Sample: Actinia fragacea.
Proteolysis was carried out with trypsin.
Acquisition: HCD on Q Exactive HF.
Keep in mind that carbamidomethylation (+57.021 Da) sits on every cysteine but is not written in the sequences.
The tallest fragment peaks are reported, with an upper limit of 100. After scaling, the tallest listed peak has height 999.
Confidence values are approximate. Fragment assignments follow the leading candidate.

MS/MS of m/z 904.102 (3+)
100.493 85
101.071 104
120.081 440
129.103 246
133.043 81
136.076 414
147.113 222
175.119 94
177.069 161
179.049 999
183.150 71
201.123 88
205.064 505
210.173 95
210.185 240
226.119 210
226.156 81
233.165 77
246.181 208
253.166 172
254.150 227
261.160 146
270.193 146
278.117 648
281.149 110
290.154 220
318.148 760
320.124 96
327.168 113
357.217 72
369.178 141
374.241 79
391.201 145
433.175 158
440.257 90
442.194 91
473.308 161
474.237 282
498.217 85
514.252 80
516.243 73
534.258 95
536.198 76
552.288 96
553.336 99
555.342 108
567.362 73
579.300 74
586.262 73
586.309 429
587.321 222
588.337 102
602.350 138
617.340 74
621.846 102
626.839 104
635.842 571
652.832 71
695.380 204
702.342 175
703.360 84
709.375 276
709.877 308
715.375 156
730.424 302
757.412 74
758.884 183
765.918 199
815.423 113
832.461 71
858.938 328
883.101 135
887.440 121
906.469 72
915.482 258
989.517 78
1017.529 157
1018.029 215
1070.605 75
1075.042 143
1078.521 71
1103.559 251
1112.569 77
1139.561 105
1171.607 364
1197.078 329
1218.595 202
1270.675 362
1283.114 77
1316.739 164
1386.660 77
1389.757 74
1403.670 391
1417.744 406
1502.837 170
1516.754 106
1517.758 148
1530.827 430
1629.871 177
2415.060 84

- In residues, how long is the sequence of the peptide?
  It has 25 residues.

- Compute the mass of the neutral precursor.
  Taking the proton mass 1.00728 off the m/z and then multiplying by 3 gives 2709.284 Da.

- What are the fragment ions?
  - 318.148: b3
- 205.064: b2
- 120.081: immonium F
- 1403.670: y13
- 1197.078: y22 2+
- 858.938: y16 2+
- 915.482: y17 2+
- 1103.559: y10
- 129.103: y1-H2O
- 254.150: b3-CH4SO
- 147.113: y1
- 290.154: a3
- 1018.029: y19 2+ 13C
- 246.181: y2
- 1218.595: y11
- 758.884: y14 2+
- 702.342: y13 2+
- 177.069: a2
- 473.308: y4
- 433.175: b4
- 1017.529: y19 2+
- 1517.758: y14 13C
- 1075.042: y20 2+
- 369.178: b4-CH4SO
- 815.423: y15 2+
- 1516.754: y14
- 1139.561: y21 2+
- 101.071: immonium Q
- 588.337: y5
- 320.124: int. DGF
- 552.288: y10 2+
- 498.217: b5-CH4SO
- 703.360: y6
- 374.241: y3
- 1386.660: y13-NH3
- 357.217: y3-NH3
- 906.469: y17-H2O 2+

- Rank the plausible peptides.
  M[Oxidation]GIDEDGFLSLLGQDGSQKDDVQVK - secure